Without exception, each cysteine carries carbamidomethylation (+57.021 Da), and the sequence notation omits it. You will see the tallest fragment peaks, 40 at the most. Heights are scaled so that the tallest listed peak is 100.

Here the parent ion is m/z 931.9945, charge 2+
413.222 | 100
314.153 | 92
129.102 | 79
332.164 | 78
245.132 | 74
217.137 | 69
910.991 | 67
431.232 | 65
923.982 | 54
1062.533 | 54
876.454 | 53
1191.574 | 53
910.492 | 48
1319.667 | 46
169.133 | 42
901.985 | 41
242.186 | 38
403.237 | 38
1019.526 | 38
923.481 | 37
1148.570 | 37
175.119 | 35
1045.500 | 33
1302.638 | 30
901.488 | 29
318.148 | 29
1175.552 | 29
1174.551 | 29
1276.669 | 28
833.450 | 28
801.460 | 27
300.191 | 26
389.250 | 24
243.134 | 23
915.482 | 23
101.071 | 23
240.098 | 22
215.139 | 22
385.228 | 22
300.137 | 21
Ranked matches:
#1 IMSVIKEWGTGR[+0.9840]DTLR 90%
PTMs: citrullination on R12; Chemical formula: C81H135N23O25S; Share of listed intensity explained: 68%; Bonds covered: 9 of 15; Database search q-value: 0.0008; Stretches of unproven order: I1-M2, G9-D13, T14-L15
Peak labels:
mz,ion
175.119,y1
389.250,y3
876.454,y8
1062.533,y9
1191.574,y10
1319.667,y11
245.132,b2
332.164,b3
431.232,b4
801.460,b7
1045.500,y9-NH3
1174.551,y10-NH3
1302.638,y11-NH3
314.153,b3-H2O
413.222,b4-H2O
217.137,a2
403.237,a4
923.481,parent-NH3 2+
215.139,internal-TL
242.186,internal-IK
300.137,internal-MSV-H2O
300.191,internal-SVI
318.148,internal-MSV
923.982,parent-NH3 2+ iso1
1175.552,y10-NH3 iso1

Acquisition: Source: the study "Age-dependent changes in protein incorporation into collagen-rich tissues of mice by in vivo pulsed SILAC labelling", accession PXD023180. Organism: Mus musculus. Sample conditions: treatment: pulsed SILAC heavy lysine diet. The enzyme used for digestion was trypsin. Fragmentation technique: HCD.